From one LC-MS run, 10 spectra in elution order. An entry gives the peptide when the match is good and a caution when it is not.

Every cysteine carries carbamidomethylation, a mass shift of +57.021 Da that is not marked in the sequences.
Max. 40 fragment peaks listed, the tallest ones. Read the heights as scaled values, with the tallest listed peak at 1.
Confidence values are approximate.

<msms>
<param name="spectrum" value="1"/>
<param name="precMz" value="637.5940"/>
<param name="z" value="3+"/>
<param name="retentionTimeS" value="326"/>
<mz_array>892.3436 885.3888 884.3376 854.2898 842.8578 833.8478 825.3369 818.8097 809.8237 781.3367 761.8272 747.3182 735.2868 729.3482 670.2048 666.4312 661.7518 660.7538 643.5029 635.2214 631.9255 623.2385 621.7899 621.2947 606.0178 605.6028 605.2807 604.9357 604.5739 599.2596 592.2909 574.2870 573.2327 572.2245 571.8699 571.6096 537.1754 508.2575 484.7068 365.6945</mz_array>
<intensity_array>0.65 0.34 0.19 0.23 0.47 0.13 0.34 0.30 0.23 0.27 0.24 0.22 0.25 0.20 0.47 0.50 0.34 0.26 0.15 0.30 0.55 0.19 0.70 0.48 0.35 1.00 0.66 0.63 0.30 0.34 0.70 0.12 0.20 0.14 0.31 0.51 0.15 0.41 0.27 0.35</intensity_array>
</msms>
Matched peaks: 572.2245 (b6-H3PO4+); 592.2909 (y5+); 604.9357 (precursor-H3PO4+++); 621.2947 (y11++); 670.2048 (b6+); 729.3482 (y6+); 833.8478 (b16-H3PO4++); 842.8578 (y16-H3PO4++); 854.2898 (b8+)
Peptide candidates: {"KGS(+79.97)DSDPSQEAHSQTEK": "55%", "KGSDS(+79.97)DPSQEAHSQTEK": "35%"}
Localization is not certain.

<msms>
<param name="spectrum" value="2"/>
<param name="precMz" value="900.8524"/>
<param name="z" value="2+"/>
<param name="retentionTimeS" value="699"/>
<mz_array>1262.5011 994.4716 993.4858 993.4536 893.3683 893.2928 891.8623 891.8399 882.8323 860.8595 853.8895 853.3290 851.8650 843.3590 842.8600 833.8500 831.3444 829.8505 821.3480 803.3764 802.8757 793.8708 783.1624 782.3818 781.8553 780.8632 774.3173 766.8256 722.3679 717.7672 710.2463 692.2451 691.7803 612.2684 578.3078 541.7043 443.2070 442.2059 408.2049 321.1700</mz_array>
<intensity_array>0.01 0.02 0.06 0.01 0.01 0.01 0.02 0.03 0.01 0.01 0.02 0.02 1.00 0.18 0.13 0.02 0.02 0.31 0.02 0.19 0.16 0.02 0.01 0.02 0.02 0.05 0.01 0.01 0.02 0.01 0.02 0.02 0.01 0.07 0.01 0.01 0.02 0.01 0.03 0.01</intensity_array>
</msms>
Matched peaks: 321.1700 (y3+); 408.2049 (y4+); 442.2059 (b4-H3PO4+); 578.3078 (y6+); 691.7803 (b14-H3PO4++); 710.2463 (b6-H3PO4+); 722.3679 (y8+); 766.8256 (y15++); 851.8650 (precursor-H3PO4++); 891.8399 (precursor-H2O++); 993.4858 (y11+)
Peptide candidates: {"TS(+79.97)RDTS(+79.97)PSSGSAVSSSK": "45%", "T(+79.97)SRDTS(+79.97)PSSGSAVSSSK": "30%", "TS(+79.97)RDT(+79.97)SPSSGSAVSSSK": "5%"}
Localization is not certain.

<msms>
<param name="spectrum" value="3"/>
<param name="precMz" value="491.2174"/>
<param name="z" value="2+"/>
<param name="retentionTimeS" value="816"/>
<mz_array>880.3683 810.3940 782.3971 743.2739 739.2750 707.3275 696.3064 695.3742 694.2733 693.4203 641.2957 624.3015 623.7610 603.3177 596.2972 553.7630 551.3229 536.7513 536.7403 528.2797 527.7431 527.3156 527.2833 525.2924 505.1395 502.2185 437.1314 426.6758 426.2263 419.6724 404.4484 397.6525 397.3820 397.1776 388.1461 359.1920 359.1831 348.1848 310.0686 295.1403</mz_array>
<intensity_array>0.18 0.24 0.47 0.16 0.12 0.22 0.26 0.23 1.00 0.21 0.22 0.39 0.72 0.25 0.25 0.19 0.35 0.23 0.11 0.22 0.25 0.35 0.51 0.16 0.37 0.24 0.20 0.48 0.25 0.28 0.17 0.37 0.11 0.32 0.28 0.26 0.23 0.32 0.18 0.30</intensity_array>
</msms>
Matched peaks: 348.1848 (y7-H3PO4++); 359.1920 (y3+); 397.1776 (y7++); 527.2833 (y5+); 596.2972 (y6-H3PO4+); 694.2733 (y6+); 695.3742 (y7-H3PO4+); 782.3971 (y8-H3PO4+); 880.3683 (y8+)
Peptide candidates: {"TSVS(+79.97)PAPDK": "99%"}

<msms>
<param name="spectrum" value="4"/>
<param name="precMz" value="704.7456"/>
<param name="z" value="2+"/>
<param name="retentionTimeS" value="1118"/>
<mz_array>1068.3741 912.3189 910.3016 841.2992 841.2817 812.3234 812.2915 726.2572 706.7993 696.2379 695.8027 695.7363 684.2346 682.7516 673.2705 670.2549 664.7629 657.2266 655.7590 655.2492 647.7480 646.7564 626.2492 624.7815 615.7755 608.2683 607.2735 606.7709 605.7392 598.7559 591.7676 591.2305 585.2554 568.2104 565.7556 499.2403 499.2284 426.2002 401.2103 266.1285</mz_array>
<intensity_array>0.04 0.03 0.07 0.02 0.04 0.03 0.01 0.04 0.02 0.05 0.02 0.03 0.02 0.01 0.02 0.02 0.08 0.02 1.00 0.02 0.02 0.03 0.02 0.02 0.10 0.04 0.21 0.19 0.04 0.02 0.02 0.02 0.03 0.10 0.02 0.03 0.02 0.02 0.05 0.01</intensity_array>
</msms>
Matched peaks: 401.2103 (y3+); 499.2403 (b4-H3PO4+); 568.2104 (y4+); 585.2554 (y5-H3PO4+); 655.7590 (precursor-H3PO4++); 695.7363 (precursor-H2O++); 696.2379 (precursor-NH3++); 726.2572 (b5+); 841.2817 (b6+); 910.3016 (b7-H3PO4+); 1068.3741 (y8-NH3+)
Peptide candidates: {"S(+79.97)RSWEDS(+79.97)PER": "55%", "SRS(+79.97)WEDS(+79.97)PER": "35%"}
Localization is not certain.

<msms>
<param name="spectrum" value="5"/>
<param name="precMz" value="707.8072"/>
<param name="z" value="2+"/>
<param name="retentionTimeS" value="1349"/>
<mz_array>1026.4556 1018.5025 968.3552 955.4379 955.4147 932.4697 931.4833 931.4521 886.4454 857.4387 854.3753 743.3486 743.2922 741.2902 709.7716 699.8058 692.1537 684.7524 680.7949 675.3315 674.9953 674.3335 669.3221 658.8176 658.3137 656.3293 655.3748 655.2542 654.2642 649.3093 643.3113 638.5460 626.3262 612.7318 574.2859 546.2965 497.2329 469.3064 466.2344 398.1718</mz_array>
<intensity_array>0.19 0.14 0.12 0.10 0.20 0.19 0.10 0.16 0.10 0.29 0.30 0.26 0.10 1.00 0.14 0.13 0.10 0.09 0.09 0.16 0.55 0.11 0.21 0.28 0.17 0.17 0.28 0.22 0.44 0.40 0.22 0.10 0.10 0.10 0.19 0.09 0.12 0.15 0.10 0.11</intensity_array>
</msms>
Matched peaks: 643.3113 (y7-H3PO4+); 654.2642 (y6+); 656.3293 (b7-H2O+); 658.8176 (precursor-H3PO4++); 674.3335 (b7+); 741.2902 (y7+); 743.3486 (b8-H2O+); 854.3753 (y8+); 857.4387 (y9-H3PO4+); 955.4147 (y9+); 1026.4556 (y10+)
Peptide candidates: {"ETSAATLSPGASS(+79.97)R": "40%", "ETSAATLSPGAS(+79.97)SR": "40%", "ETSAATLS(+79.97)PGASSR": "10%"}
Localization is not certain.

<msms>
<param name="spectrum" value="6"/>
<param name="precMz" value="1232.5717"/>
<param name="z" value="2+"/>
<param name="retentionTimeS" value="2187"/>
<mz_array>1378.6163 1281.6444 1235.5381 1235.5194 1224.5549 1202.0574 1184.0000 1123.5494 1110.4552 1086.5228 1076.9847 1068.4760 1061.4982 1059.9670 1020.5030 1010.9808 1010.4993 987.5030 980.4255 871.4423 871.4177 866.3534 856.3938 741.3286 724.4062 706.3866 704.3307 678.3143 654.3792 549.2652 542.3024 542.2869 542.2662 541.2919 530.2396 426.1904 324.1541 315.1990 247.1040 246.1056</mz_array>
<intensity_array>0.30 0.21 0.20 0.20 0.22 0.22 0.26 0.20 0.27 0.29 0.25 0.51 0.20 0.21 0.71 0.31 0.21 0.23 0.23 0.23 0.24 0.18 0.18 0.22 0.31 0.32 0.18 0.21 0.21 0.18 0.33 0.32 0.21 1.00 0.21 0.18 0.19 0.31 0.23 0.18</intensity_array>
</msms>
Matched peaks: 315.1990 (y3+); 324.1541 (internal PEP); 541.2919 (y5+); 654.3792 (y6+); 706.3866 (b7-H2O+); 724.4062 (b7+); 871.4423 (b8+); 1059.9670 (y20-NH3++); 1068.4760 (y20++); 1086.5228 (b10+); 1378.6163 (y13+)
Peptide candidates: {"LSQPGQLM(+15.99)SQPSTAS(+79.97)NSLPEPAK": "40%", "LSQPGQLM(+15.99)SQPSTASNS(+79.97)LPEPAK": "30%", "LSQPGQLM(+15.99)SQPS(+79.97)TASNSLPEPAK": "10%", "LSQPGQLM(+15.99)SQPST(+79.97)ASNSLPEPAK": "10%"}
Localization is not certain.

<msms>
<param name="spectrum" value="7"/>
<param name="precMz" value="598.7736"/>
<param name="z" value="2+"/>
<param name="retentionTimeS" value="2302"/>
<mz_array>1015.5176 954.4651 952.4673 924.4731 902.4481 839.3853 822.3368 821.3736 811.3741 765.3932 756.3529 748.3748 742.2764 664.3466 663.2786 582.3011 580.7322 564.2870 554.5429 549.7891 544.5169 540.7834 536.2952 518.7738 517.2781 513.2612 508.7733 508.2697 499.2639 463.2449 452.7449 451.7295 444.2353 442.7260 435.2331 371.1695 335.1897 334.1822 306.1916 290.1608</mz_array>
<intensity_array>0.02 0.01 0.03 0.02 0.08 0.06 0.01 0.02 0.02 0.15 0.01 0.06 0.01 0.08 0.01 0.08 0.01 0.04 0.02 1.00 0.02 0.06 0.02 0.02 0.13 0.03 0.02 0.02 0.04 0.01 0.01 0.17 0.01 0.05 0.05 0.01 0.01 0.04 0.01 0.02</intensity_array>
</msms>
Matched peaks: 334.1822 (b3-H3PO4+); 435.2331 (b4-H3PO4+); 442.7260 (y7-H2O++); 451.7295 (y7++); 499.2639 (y8-H2O++); 508.2697 (y8++); 517.2781 (y4+); 549.7891 (precursor-H3PO4++); 582.3011 (b5-H3PO4+); 664.3466 (y5+); 765.3932 (y6+); 839.3853 (b7-H3PO4+); 902.4481 (y7+); 952.4673 (b8-H3PO4+)
Peptide candidates: {"T(+79.97)IHTFPCLK": "99%"}

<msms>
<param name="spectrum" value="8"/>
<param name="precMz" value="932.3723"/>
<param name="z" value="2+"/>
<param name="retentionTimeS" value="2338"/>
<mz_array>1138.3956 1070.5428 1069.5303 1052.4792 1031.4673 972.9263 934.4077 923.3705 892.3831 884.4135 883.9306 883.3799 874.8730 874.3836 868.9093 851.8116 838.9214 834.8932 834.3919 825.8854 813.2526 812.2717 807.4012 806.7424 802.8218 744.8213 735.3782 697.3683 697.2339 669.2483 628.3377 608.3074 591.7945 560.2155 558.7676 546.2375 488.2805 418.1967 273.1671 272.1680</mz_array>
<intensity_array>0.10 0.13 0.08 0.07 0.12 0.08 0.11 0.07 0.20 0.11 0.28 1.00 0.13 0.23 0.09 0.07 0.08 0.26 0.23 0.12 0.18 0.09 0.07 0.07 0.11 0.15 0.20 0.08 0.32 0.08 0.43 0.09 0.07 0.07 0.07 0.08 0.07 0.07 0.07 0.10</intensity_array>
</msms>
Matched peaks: 418.1967 (y3+); 628.3377 (y5+); 697.2339 (b6+); 697.3683 (y6-H3PO4+); 744.8213 (y13++); 812.2717 (b7+); 883.3799 (precursor-H3PO4++); 923.3705 (precursor-H2O++); 1052.4792 (y9+); 1069.5303 (y10-H3PO4+)
Peptide candidates: {"(-17.03)-QPS(+79.97)PSHDGSLS(+79.97)PLQDR": "80%"}

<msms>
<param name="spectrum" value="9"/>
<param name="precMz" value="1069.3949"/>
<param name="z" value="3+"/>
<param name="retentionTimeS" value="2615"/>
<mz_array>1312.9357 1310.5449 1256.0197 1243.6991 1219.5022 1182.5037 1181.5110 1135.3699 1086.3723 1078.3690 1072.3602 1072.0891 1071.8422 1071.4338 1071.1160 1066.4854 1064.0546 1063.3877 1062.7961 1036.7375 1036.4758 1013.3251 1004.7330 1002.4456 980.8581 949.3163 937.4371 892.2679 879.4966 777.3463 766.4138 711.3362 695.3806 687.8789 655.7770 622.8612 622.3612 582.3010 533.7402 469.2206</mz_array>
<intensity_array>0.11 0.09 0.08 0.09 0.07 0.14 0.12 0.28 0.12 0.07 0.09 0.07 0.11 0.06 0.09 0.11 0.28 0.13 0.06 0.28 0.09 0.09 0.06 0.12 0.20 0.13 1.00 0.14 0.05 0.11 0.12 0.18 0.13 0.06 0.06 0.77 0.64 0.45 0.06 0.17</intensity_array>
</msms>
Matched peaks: 469.2206 (y7++); 533.7402 (y8++); 582.3010 (y4+); 655.7770 (y10++); 711.3362 (y5+); 892.2679 (b14++); 937.4371 (y7+); 1013.3251 (b16++); 1036.7375 (precursor-H3PO4+++); 1063.3877 (precursor-H2O+++); 1066.4854 (y8+); 1086.3723 (b18-H3PO4++); 1135.3699 (b18++); 1181.5110 (y9+); 1310.5449 (y10+); 1312.9357 (b21++)
Peptide candidates: {"VT(+79.97)DKDCNES(+79.97)TDNDELEDEPEEPFYR": "45%", "VTDKDCNES(+79.97)T(+79.97)DNDELEDEPEEPFYR": "25%", "VT(+79.97)DKDCNEST(+79.97)DNDELEDEPEEPFYR": "20%"}
Localization is not certain.

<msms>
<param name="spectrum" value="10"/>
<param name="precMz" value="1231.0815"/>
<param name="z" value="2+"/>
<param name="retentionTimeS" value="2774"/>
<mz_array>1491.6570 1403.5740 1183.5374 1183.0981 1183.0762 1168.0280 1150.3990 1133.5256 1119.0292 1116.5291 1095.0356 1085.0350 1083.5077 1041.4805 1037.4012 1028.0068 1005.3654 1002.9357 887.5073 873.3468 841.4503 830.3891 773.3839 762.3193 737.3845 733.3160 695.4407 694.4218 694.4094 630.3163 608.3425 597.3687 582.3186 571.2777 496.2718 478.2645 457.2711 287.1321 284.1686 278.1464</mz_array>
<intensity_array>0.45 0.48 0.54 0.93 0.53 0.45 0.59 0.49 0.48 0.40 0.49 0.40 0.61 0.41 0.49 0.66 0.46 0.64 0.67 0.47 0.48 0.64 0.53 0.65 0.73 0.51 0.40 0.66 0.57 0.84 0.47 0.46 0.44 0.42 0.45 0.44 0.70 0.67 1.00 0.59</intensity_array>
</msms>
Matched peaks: 284.1686 (y2+); 457.2711 (b4+); 496.2718 (b5-H2O+); 597.3687 (y5+); 694.4218 (y6+); 1002.9357 (y17++)
Peptide candidates: {"LTLEGLEEDDDDRVS(+79.97)PTVLHK": "55%", "LT(+79.97)LEGLEEDDDDRVSPTVLHK": "5%"}
Localization is not certain.

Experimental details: The sample was sourced from Homo sapiens. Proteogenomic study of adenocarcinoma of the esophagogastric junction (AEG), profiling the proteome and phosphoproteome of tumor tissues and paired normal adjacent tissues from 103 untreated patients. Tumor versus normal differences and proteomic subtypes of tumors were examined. The digesting enzyme was trypsin. Run on autoflex.